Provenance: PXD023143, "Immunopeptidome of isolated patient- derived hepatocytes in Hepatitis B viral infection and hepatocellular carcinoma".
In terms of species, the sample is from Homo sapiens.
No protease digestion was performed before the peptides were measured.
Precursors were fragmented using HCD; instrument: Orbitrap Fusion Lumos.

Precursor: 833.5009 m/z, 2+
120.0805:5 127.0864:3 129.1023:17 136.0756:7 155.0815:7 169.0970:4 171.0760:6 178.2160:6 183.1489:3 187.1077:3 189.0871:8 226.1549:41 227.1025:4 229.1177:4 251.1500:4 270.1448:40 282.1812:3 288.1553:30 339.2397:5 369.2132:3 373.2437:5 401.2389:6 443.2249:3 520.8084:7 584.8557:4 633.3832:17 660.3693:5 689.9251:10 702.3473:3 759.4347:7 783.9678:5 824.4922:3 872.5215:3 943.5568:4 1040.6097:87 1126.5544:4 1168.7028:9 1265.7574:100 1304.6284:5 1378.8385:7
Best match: TSVLPKPALVASRVEV, 0.99
Molecular formula: C75H132N20O22 | Theoretical neutral mass: 1664.9825 Da | Precursor error: +2.8 ppm | Share of listed intensity explained: 84% | Bond coverage: 9 of 15 | Protein: Carbamoyl-phosphate synthase [ammonia], mitochondrial (CPS1, P31327) | Protein positions: 407-422 | Species: Homo sapiens | Measured neutral mass: 1664.987 Da
Annotation:
120.0805 5 ?
127.0864 3 ?
129.1023 17 ?
136.0756 7 ?
155.0815 7 ?
169.0970 4 internal PA
171.0760 6 b2-H2O
178.2160 6 ?
183.1489 3 ?
187.1077 3 internal SV
189.0871 8 b2
226.1549 41 internal PK
227.1025 4 ?
229.1177 4 y2-H2O
251.1500 4 ?
270.1448 40 b3-H2O
282.1812 3 internal PAL
288.1553 30 b3
339.2397 5 internal LPK
369.2132 3 ?
373.2437 5 a4
401.2389 6 b4
443.2249 3 ?
520.8084 7 y10 2+
584.8557 4 y11 2+
633.3832 17 y12 2+
660.3693 5 y6
689.9251 10 y13 2+
702.3473 3 ?
759.4347 7 y7
783.9678 5 ?
824.4922 3 precursor-H2O 2+
872.5215 3 y8
943.5568 4 y9
1040.6097 87 y10
1126.5544 4 ?
1168.7028 9 y11
1265.7574 100 y12
1304.6284 5 ?
1378.8385 7 y13